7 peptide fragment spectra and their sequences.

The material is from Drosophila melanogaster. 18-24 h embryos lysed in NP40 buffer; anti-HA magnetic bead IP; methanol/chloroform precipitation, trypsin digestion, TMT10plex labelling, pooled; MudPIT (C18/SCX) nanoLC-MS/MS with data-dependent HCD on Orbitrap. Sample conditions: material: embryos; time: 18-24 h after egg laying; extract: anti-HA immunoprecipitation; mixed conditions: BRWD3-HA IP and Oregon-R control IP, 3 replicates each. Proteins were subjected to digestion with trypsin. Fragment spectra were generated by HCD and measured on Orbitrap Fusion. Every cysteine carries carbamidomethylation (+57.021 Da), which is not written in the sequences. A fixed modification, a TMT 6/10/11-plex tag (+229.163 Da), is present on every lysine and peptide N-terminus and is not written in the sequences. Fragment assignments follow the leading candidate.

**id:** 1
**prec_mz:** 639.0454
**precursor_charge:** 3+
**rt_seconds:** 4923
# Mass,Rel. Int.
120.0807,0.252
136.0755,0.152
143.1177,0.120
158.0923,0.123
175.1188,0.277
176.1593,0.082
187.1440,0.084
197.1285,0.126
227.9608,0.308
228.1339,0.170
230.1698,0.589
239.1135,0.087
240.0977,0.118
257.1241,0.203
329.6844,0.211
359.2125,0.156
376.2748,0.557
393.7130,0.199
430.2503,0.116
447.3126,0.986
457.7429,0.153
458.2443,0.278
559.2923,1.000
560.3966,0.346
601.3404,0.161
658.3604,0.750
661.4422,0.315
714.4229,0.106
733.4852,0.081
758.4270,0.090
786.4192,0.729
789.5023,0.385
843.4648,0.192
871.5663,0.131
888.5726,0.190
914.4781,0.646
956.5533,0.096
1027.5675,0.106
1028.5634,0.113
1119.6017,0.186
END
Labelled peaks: int. VQ = 228.1339, intact tag = 230.1698, int. QQ = 257.1241, b1+ = 359.2125, y1+ = 376.2748, b2+ = 430.2503, y2+ = 447.3126, b3+ = 559.2923, y3+ = 560.3966, b4+ = 658.3604, y4+ = 661.4422, a5+ = 758.4270, b5+ = 786.4192, y6+ = 789.5023, y7+ = 888.5726, b6+ = 914.4781, b7+ = 1027.5675, b7+ isotope = 1028.5634
Peptide: EAEVQQIVGATLAK (prob. 0.99)
Protein: LD44221p (CG11005, Q8SX57)
Position in protein: 68-81

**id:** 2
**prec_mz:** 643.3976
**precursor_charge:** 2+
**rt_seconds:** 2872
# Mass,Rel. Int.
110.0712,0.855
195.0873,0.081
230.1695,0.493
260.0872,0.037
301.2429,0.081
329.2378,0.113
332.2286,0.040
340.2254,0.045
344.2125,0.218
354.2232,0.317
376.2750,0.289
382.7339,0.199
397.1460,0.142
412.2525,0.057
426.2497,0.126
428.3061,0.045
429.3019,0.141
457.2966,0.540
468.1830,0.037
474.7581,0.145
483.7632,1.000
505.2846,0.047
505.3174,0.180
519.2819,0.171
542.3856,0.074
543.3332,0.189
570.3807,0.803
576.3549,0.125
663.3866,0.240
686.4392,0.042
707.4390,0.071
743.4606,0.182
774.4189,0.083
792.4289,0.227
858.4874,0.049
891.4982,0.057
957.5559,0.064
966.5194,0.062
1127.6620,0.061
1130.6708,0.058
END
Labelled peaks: intact tag = 230.1695, a1+ = 301.2429, b1+ = 329.2378, y1+ = 376.2750, b2+ = 428.3061, b3+ = 543.3332, y4+ = 686.4392, y5+ = 743.4606, y6+ = 858.4874, y7+ = 957.5559
Peptide: VVDGPNVK (prob. 0.90)
Protein: Stretchin-Mlck, isoform U (Strn-Mlck, A0A0B4KG35)
Position in protein: 6037-6044

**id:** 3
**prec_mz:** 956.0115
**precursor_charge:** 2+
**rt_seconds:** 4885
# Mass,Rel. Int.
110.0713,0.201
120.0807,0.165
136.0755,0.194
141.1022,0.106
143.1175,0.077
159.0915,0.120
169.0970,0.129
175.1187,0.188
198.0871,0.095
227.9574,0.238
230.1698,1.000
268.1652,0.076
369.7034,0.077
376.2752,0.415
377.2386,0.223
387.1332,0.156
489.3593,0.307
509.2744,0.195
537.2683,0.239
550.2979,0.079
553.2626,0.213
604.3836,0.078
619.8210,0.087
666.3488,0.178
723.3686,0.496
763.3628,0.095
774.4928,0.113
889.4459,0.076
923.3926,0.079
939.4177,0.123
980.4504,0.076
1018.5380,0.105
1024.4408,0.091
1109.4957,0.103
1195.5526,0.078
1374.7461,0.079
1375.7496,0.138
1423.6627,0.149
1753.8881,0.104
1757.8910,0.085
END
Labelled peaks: immonium F = 120.0807, intact tag = 230.1698, y1+ = 376.2752, b1+ = 377.2386, int. CPE = 387.1332, y2+ = 489.3593, a2+ = 509.2744, b2+ = 537.2683, y3+ = 604.3836, b4+ = 763.3628, y5+ = 774.4928, b5+ = 923.3926, b6+ = 1024.4408, y10+ = 1374.7461
Peptide: FCPECTLGLDIK (prob. 0.99)
Protein: Large ribosomal subunit protein mL66 (mRpS18A, Q8IGA1)
Position in protein: 66-77

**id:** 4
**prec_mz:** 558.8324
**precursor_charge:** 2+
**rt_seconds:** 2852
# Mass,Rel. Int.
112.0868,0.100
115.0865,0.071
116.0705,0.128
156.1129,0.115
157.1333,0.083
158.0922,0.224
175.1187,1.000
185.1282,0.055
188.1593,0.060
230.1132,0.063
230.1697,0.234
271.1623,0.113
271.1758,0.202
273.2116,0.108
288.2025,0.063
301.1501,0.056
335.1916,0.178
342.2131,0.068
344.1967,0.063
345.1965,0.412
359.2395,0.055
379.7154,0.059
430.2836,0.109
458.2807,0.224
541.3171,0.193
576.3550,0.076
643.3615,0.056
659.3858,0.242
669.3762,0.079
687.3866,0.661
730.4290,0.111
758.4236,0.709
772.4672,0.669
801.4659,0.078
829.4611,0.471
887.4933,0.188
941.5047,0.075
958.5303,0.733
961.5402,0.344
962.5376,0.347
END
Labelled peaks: immonium R-NH3 = 112.0868, int. AL-CO = 157.1333, y1-NH3+ = 158.0922, y1+ = 175.1187, int. AL = 185.1282, int. TQ = 230.1132, intact tag = 230.1697, y2-NH3+ = 271.1758, y2+ = 288.2025, int. TQA = 301.1501, y3-NH3+ = 342.2131, b1+ = 345.1965, y3+ = 359.2395, b2+ = 458.2807, b3-H2O+ = 541.3171, y6+ = 659.3858, b4-H2O+ = 669.3762, b4+ = 687.3866, a5+ = 730.4290, b5+ = 758.4236, y7+ = 772.4672, a6+ = 801.4659, b6+ = 829.4611
Peptide: DLTQAALR (prob. 0.99)

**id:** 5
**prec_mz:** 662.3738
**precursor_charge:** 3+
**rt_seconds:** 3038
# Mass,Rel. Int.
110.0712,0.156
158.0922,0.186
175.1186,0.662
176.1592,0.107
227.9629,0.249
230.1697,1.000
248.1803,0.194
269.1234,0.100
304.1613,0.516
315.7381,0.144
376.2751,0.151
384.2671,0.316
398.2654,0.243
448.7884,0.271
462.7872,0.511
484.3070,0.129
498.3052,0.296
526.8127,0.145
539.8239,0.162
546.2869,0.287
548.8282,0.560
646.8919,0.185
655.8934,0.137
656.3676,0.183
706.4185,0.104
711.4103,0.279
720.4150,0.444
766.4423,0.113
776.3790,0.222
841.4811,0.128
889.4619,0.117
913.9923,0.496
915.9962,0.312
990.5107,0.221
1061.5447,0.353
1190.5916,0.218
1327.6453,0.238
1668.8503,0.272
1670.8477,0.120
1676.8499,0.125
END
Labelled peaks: immonium H = 110.0712, y1-NH3+ = 158.0922, y1+ = 175.1186, intact tag = 230.1697, y2+ = 304.1613, b3++ = 398.2654, b4++ = 462.7872, b5++ = 498.3052, b6-H2O++ = 539.8239, y4+ = 546.2869, b6++ = 548.8282, b8-H2O++ = 646.8919, b8++ = 655.8934, prec-H2O+++ = 656.3676, b9-H2O++ = 711.4103, b9++ = 720.4150, y6+ = 776.3790, b11++ = 841.4811, y7+ = 889.4619, y8+ = 990.5107, y9+ = 1061.5447, y10+ = 1190.5916, y11+ = 1327.6453
Peptide: AKHEATITELEER (prob. 0.99)
Protein: Myosin heavy chain, non-muscle (zip, Q99323)
Position in protein: 1114-1126

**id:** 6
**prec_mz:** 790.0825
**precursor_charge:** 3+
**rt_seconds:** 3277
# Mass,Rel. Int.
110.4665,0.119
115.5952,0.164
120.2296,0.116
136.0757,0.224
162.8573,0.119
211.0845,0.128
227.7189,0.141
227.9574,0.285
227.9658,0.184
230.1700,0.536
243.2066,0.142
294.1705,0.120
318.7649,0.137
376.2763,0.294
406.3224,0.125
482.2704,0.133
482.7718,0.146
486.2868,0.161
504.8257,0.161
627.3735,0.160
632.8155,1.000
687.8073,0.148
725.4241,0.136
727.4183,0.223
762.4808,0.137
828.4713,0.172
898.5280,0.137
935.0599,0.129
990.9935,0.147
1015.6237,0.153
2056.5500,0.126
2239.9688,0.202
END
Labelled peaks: immonium Y = 136.0757, intact tag = 230.1700, y1+ = 376.2763, b4++ = 482.2704, b4++ isotope = 482.7718, b7++ = 632.8155, y4+ = 727.4183, y5+ = 828.4713
Peptide: CKTDEGDLYTTSYK (prob. 0.90)
Protein: Terribly reduced optic lobes, isoform BD (trol, A0ACD4DAU3)
Position in protein: 3677-3690

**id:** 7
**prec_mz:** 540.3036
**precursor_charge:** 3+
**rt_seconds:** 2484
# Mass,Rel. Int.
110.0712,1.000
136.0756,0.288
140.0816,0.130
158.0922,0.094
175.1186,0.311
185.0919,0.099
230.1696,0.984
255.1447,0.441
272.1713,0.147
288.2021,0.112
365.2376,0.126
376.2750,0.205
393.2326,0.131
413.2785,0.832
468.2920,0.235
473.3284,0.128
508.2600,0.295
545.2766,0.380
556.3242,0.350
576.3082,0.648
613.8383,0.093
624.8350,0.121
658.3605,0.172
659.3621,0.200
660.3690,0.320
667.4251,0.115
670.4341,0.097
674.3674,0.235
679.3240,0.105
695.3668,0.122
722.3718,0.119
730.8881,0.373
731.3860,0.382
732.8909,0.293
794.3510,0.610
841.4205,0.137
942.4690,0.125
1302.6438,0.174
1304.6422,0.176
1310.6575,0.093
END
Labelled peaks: immonium Y = 136.0756, y1-NH3+ = 158.0922, y1+ = 175.1186, intact tag = 230.1696, y2-NH3+ = 255.1447, y2+ = 272.1713, a1+ = 365.2376, b1+ = 393.2326, y5++ = 413.2785, y4+ = 468.2920, b2+ = 508.2600, y8++ = 556.3242, b6++ = 576.3082, y9++ = 613.8383, b7++ = 624.8350, b8++ = 674.3674, b4+ = 679.3240, b5+ = 794.3510
Peptide: YDGNDKPVPR (prob. 0.99)